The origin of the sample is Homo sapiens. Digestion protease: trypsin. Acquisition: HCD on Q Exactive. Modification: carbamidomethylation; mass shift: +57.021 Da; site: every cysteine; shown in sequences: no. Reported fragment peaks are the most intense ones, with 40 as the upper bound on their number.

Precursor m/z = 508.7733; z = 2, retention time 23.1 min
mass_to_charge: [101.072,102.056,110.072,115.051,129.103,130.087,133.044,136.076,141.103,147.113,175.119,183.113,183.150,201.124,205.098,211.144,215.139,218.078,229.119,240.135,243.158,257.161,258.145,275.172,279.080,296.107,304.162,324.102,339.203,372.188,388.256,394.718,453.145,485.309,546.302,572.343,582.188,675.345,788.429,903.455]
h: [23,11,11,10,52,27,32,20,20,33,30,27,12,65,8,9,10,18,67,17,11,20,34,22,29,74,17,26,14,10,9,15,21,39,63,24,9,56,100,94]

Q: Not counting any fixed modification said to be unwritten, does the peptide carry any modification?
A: Yes, list a diglycine remnant of ubiquitin on K5.

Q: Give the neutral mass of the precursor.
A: Neutral mass = 2 × (m/z − 1.00728) = 1015.532 Da.

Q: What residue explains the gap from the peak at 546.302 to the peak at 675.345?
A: The gap amounts to 129.043; the matching residue is glutamate (E) at residue mass 129.043.

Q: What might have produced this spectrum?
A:
- IDLEK(gg)ER | 99%

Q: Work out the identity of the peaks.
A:
102.056	immonium E
175.119	y1
201.124	a2
229.119	b2
304.162	y2
372.188	internal EK(gg)
394.718	y5 2+
546.302	y3
675.345	y4
788.429	y5
903.455	y6

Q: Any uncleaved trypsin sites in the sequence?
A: No.